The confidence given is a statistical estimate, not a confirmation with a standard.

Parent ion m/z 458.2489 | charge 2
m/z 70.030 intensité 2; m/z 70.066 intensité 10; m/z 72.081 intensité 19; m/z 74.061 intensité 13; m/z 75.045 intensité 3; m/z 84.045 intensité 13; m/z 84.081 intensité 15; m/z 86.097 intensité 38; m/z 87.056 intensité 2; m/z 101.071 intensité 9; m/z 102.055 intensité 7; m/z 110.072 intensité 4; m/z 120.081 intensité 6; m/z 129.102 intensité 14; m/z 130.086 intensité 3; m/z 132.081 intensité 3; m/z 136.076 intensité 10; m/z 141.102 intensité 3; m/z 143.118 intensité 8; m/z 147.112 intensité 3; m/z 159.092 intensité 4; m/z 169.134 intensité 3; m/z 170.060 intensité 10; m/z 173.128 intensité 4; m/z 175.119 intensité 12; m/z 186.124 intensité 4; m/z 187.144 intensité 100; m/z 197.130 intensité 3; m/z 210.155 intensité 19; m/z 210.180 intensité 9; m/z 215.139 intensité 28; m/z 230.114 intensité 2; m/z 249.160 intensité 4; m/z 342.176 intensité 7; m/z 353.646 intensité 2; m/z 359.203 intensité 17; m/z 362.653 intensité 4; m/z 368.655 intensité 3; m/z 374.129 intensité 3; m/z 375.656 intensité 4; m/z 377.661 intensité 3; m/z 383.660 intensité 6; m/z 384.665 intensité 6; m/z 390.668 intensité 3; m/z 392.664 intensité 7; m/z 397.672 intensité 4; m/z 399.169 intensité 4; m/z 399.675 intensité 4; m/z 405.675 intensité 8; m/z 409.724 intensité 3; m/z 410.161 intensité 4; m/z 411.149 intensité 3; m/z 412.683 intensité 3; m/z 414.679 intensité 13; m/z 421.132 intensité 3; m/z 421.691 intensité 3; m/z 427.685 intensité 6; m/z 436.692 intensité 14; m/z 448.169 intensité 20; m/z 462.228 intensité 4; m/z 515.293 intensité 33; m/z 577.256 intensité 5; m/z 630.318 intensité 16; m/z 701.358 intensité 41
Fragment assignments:
- 147.112: y1 +K
- 515.293: y4 +RDP
- 701.358: y6 +N[Deamidated]A
- 215.139: b2 +TL
- 129.102: y1-H2O
- 130.086: y1-NH3
- 197.130: b2-H2O
- 74.061: a1
- 187.144: a2
- 70.066: immonium P
- 84.081: immonium K-NH3
- 86.097: immonium L/I
Candidate peptides:
* TLN[Deamidated]ARDPK (confidence 0.70)
* TLNAR[Deamidated]DPK (confidence 0.20)
* TLAN[Deamidated]RDPK (confidence 0.05)

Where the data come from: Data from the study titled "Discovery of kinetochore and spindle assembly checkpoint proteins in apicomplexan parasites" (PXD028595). The biological source of the sample is Plasmodium berghei anka. On-bead reduction (DTE), alkylation (iodoacetamide) and overnight trypsin digestion in urea/ammonium bicarbonate, C18 desalting; nanoLC (Easy nLC 1000, 25 cm C18, 90 min) on Q Exactive HF, data-dependent HCD top 20. Sample details: strain: ANKA; extract: immunoprecipitation (on-bead digest). MS used: Q Exactive HF.